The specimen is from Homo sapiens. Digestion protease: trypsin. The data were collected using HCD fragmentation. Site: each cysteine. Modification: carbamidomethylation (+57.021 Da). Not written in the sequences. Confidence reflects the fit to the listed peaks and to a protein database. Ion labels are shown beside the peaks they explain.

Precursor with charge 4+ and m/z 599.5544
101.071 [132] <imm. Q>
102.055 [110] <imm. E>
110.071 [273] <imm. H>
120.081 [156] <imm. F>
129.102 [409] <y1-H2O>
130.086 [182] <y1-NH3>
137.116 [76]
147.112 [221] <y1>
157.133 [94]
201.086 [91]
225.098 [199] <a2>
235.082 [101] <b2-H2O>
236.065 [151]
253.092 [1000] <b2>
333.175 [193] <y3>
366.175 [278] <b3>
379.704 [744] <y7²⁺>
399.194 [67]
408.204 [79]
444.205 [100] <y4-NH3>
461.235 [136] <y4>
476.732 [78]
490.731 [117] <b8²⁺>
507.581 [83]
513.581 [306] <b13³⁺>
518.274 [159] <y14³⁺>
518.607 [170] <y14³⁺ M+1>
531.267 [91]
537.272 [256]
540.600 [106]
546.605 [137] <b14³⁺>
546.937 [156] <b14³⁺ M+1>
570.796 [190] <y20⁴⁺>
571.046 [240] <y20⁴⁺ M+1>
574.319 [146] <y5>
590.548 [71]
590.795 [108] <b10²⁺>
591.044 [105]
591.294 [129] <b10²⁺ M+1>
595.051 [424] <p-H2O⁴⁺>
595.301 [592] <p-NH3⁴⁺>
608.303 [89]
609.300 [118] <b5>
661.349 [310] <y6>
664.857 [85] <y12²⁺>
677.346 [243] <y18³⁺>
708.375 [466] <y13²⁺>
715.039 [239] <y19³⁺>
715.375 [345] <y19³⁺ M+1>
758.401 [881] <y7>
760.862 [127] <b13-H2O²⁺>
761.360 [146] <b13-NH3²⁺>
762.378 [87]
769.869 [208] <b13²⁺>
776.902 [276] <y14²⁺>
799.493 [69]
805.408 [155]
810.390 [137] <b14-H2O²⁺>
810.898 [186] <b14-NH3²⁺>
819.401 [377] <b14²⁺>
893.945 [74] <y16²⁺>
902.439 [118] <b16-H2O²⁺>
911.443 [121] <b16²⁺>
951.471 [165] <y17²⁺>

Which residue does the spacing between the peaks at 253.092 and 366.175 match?
Here the gap is 113.083, a match for leucine or isoleucine (L/I) with its residue mass of 113.084.

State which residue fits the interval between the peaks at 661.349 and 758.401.
Gap of 97.052 observed, consistent with residue mass 97.053 for proline (P).

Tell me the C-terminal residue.
Lysine, written K.

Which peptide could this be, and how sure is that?
DHIKDSFHSLRDSVPSLQGEK
Match confidence: almost certain, 99%